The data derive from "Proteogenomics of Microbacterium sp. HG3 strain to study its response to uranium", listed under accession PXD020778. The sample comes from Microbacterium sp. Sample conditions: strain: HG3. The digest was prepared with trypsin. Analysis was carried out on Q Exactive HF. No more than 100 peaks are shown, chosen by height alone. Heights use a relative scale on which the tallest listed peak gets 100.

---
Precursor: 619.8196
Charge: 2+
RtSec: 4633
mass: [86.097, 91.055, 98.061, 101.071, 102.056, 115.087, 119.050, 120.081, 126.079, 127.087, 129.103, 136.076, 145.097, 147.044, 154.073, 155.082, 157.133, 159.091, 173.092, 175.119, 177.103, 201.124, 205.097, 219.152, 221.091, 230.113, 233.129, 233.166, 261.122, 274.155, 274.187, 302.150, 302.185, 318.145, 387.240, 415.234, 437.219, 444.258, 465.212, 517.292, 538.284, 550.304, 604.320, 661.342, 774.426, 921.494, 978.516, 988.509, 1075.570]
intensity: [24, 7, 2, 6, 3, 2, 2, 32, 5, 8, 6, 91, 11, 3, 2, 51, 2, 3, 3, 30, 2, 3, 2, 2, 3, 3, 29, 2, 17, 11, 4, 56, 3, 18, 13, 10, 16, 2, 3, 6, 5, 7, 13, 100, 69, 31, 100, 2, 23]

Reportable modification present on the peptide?
Modifications to report: none.

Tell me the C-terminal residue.
Arginine, i.e. R.

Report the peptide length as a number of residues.
It has 11 residues.

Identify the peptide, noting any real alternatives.
  YPGFLGSGWVR, probability 0.99

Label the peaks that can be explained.
mz,ion
86.097,imm. L/I
120.081,imm. F
127.087,int(PG-28)
136.076,imm. Y
155.082,int(PG)
159.091,imm. W
175.119,y_1
177.103,int(GF-28)
205.097,int(GF)
233.129,a_2
261.122,b_2
274.187,y_2
302.150,int(PGF)
318.145,b_3
415.234,int(PGFL)
437.219,a_4
465.212,b_4
517.292,y_4
538.284,y_10(2+)
604.320,y_5
661.342,y_6
774.426,y_7
921.494,y_8
978.516,y_9
1075.570,y_10

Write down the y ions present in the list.
y1, y2, y4, y5, y6, y7, y8, y9 and y10.